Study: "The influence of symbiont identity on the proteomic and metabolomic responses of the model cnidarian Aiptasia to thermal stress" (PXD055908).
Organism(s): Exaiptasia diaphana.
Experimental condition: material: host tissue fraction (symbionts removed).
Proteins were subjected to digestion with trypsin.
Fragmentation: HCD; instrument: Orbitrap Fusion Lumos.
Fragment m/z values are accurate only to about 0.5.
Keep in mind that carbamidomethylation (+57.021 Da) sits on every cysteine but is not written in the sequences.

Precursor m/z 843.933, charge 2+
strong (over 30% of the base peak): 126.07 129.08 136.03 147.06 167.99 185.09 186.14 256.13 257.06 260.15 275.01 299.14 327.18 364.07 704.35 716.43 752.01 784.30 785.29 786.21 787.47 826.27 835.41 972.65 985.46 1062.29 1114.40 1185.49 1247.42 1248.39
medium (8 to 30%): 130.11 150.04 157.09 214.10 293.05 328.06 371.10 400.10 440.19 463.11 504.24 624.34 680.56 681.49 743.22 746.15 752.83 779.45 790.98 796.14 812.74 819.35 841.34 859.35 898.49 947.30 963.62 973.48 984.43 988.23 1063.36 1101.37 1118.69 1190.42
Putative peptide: IAAAIGKDQDAEDEIK
Probability: 99%
Formula: C71H119N19O28
Calculated mass: 1685.8472 Da
Bond coverage: 13 of 15
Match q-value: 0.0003
From protein: Uncharacterized protein (A0A913XDE6)
Taxon: Exaiptasia diaphana
Order not fixed by the main ion series: A11-E12, D13-E14
Ions assigned: 147.06 y1, 260.15 y2, 504.24 y4, 704.35 y6, 819.35 y7, 947.30 y8, 1062.29 y9, 1190.42 y10, 1247.42 y11, 624.34 y11^2+, 716.43 y13^2+, 752.01 y14^2+, 787.47 y15^2+, 185.09 b2, 256.13 b3, 327.18 b4, 440.19 b5, 129.08 y1-H2O, 157.09 a2, 299.14 a4, 371.10 y3-H2O or b8^2+, 1063.36 y9 iso1, 1248.39 y11 iso1